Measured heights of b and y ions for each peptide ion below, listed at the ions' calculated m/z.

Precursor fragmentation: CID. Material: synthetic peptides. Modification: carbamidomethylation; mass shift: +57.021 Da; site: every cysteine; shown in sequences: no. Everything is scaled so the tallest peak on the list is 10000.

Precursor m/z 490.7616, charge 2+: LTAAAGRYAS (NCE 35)
177.087[200] y2
215.139[1500] b2
277.140[700] y5²⁺
286.176[400] b3
312.659[200] y6²⁺
340.150[300] y3
357.213[1801] b4
383.696[1100] y8²⁺
402.722[2500] b8²⁺
428.250[2600] b5
434.220[500] y9²⁺
438.240[10000] b9²⁺
496.251[100] y4
553.273[5601] y5
624.310[3999] y6
641.373[800] b7
695.347[2400] y7
766.384[5200] y8
804.436[1200] b8
867.432[400] y9
875.473[1100] b9

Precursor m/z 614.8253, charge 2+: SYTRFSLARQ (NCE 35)
251.103[200] b2
303.178[400] y2
328.164[200] b5²⁺
352.150[200] b3
371.680[1000] b6²⁺
374.215[600] y3
428.222[200] b7²⁺
439.254[200] y7²⁺
463.740[1000] b8²⁺
487.299[1200] y4
489.778[1600] y8²⁺
508.251[1200] b4
541.791[10000] b9²⁺
571.309[1400] y9²⁺
574.331[2200] y5
655.320[200] b5
721.399[1801] y6
742.352[1000] b6
855.436[800] b7
877.500[400] y7
926.473[2800] b8
1082.574[8398] b9

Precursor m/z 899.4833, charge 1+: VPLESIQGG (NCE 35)
310.213[200] b3
439.255[2000] b4
461.235[200] y5
526.287[1600] b5
590.278[500] y6
639.371[4700] b6
703.362[300] y7
767.430[10000] b7
800.415[1400] y8
824.451[2200] b8

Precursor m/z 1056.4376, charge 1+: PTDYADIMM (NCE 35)
314.135[800] b3
477.198[900] b4
548.235[3401] b5
663.262[9702] b6
743.310[300] y6
776.346[10000] b7
858.337[100] y7
907.387[7500] b8

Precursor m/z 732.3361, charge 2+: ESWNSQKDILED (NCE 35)
263.087[1000] y2
366.692[200] y6²⁺
376.171[1600] y3
403.161[100] b3
488.212[300] b8²⁺
489.255[200] y4
517.204[400] b4
531.259[700] y9²⁺
544.754[1200] b9²⁺
601.296[2100] b10²⁺
604.236[600] b5
624.299[800] y10²⁺
665.817[10000] b11²⁺
667.815[300] y11²⁺
860.390[900] b7
947.468[1000] y8
975.417[600] b8
1061.511[700] y9
1088.501[5000] b9
1201.585[6401] b10